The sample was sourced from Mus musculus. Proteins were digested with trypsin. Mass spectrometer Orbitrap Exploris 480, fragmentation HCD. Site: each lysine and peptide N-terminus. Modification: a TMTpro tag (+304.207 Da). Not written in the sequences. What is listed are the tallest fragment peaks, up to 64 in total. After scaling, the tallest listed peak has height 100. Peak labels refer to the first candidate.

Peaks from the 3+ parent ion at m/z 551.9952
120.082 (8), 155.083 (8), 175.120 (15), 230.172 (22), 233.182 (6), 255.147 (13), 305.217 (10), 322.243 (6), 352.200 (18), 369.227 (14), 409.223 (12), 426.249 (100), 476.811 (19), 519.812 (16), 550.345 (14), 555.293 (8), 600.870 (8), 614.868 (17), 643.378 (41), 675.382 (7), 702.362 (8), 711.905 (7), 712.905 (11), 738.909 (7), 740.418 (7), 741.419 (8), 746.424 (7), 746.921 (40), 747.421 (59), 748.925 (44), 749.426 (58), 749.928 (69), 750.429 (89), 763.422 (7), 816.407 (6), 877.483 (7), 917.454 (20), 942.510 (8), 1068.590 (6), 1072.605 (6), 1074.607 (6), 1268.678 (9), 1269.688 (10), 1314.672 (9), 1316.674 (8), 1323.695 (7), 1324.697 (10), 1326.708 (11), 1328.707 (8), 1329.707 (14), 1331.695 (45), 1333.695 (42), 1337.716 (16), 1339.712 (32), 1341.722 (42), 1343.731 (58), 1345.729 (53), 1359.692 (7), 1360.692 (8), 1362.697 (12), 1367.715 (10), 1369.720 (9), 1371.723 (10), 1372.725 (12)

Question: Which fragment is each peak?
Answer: 175.12 is y1 +R; 369.23 is y3 +PP; 426.25 is y4 +G; 555.29 is y5 +E; 702.36 is y6 +F; 816.41 is y7 +N; 917.45 is y8 +T; 476.81 is b3++ +KTN; 550.35 is b4++ +F; 614.87 is b5++ +E; 643.38 is b6++ +G; 255.15 is y2-NH3; 352.20 is y3-NH3; 409.22 is y4-NH3; 120.08 is immonium F; 305.22 is cleaved tag

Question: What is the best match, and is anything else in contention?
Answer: KTNFEGPPR (confidence 99%)

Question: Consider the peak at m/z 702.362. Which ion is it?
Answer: The ion y6 accounts for m/z 702.362: the last 6 residues (FEGPPR), charge 1+.

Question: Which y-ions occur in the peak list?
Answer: y1, y3, y4, y5, y6, y7 and y8.

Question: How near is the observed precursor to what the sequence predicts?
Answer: That is an error of +8.6 ppm, since the calculated m/z is 551.9905.

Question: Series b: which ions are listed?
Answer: b3, b4, b5 and b6.